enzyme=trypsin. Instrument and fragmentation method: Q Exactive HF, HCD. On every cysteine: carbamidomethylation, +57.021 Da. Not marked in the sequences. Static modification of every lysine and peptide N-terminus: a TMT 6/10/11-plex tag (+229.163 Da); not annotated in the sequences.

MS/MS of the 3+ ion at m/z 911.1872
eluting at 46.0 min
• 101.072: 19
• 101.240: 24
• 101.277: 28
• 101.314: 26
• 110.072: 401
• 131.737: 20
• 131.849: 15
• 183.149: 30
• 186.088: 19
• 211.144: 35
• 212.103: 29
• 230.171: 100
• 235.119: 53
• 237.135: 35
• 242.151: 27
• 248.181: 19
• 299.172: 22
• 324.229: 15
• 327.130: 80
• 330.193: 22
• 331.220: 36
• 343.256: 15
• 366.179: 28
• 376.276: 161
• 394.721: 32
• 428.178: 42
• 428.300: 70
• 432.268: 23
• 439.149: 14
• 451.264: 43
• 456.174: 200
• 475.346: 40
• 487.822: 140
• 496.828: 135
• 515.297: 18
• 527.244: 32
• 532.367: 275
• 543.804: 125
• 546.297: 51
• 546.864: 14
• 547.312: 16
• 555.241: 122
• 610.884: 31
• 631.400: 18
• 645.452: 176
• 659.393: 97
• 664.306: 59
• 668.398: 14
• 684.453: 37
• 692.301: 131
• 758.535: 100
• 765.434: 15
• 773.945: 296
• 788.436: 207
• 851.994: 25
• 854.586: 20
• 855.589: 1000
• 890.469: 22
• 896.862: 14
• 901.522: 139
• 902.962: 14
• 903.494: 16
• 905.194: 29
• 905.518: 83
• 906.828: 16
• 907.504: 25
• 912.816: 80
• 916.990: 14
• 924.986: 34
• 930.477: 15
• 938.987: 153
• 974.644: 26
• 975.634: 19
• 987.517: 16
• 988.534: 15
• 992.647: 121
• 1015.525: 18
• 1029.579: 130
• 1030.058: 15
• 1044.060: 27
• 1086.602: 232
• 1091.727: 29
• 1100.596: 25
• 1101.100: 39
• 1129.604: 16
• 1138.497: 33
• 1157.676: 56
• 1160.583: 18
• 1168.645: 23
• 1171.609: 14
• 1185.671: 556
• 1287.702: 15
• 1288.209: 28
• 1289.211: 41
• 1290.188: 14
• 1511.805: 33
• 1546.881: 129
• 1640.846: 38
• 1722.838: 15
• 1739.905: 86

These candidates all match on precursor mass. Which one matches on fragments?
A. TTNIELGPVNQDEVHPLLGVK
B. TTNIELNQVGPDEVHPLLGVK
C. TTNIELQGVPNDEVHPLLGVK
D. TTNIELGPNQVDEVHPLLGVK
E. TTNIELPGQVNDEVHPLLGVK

C, which is TTNIELQGVPNDEVHPLLGVK. Matched b and y ions per candidate: 24 for A, 24 for B, 30 for C, 24 for D and 24 for E.

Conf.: secure
Ions assigned: 101.07 imm Q | 110.07 imm H | 183.15 PL-CO internal | 186.09 QG internal | 211.14 PL internal | 212.10 PN internal | 230.17 intact tag | 235.12 HP internal | 237.14 VH internal | 242.15 LQ internal | 299.17 LQG internal | 324.23 PLL internal | 327.13 PND internal | 331.22 b1 | 366.18 EVH internal | 376.28 y1 | 428.30 y6^2+ | 432.27 b2 | 456.17 PNDE internal | 475.35 y2 | 496.83 y7^2+ | 532.37 y3 | 555.24 PNDEV internal | 610.88 y9^2+ | 631.40 a4 | 645.45 y4 | 659.39 b4 | 668.40 y10^2+ | 692.30 PNDEVH internal | 758.54 y5 | 765.43 y12-NH3^2+ | 773.95 y12^2+ | 788.44 b5 | 851.99 y14^2+ | 855.59 y6 | 901.52 b6 | 905.52 parent-NH3^3+ | 907.50 y15-NH3^2+ | 930.48 b15-NH3^2+ | 938.99 b15^2+ | 987.52 b16^2+ | 992.65 y7 | 1029.58 b7 | 1044.06 b17^2+ | 1086.60 b8 | 1091.73 y8 | 1100.60 b18^2+ | 1101.10 b18^2+ isotope | 1157.68 a9 | 1168.65 b9-NH3 | 1185.67 b9 | 1511.81 b12 | 1546.88 y12 | 1640.85 b13 | 1739.91 b14